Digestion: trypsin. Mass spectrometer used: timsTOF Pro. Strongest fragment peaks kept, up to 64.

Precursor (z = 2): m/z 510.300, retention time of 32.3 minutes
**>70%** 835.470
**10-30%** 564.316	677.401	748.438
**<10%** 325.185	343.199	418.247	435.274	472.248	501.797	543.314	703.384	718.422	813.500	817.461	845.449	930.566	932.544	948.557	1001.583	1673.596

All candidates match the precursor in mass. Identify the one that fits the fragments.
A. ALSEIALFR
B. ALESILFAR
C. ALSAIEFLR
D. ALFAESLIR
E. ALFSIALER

C. Matching the b and y ions to the spectrum gives 4 for A, 2 for B, 7 for C, 2 for D and 2 for E.

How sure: 0.99
Assignments: 325.185 = b4-H2O, 343.199 = b4, 418.247 = y3-NH3, 435.274 = y3, 564.316 = y4, 677.401 = y5, 748.438 = y6, 817.461 = y7-H2O, 835.470 = y7, 948.557 = y8